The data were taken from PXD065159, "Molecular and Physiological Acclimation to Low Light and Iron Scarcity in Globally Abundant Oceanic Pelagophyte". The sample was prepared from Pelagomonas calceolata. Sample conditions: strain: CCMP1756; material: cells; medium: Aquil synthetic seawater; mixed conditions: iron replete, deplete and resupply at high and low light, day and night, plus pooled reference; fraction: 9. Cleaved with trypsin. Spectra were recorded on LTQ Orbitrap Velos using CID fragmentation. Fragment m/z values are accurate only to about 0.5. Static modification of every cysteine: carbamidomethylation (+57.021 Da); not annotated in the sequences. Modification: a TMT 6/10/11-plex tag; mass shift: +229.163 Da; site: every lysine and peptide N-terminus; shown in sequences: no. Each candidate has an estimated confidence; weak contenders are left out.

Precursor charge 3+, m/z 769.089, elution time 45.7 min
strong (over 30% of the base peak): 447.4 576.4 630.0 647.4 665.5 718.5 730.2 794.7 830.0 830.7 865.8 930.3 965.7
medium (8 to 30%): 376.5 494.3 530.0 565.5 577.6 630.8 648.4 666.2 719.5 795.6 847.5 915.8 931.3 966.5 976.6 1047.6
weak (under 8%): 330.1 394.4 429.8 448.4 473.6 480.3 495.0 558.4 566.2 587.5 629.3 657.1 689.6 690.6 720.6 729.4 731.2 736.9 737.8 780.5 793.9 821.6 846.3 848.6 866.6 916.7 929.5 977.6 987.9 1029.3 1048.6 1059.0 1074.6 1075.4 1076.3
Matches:
1. KAEAEAAEAEEAAEAK | 0.99
Mods: only the fixed ones | Theoretical neutral mass: 2304.2418 Da | Bonds covered: 14 of 15 | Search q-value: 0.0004 | Observed mass: 2304.245 Da
Assigned peaks:
- y1, 376.5
- b3^2+, 394.4
- b4^2+, 429.8
- y2, 447.4
- y2 iso1, 448.4
- b5^2+, 494.3
- b6^2+, 530.0
- y3-H2O, 558.4
- b7^2+, 565.5
- y3, 576.4
- y3 iso1, 577.6
- b1, 587.5
- b8^2+, 630.0
- y4, 647.4
- y4 iso1, 648.4
- b9^2+, 665.5
- y5, 718.5
- y5 iso1, 719.5
- b10^2+, 730.2
- b11^2+, 794.7
- b12^2+, 830.0
- y6, 847.5
- y6 iso1, 848.6
- b13^2+, 865.8
- b14^2+, 930.3
- b15^2+, 965.7
- y7, 976.6
- y7 iso1, 977.6
- y8, 1047.6
- y8 iso1, 1048.6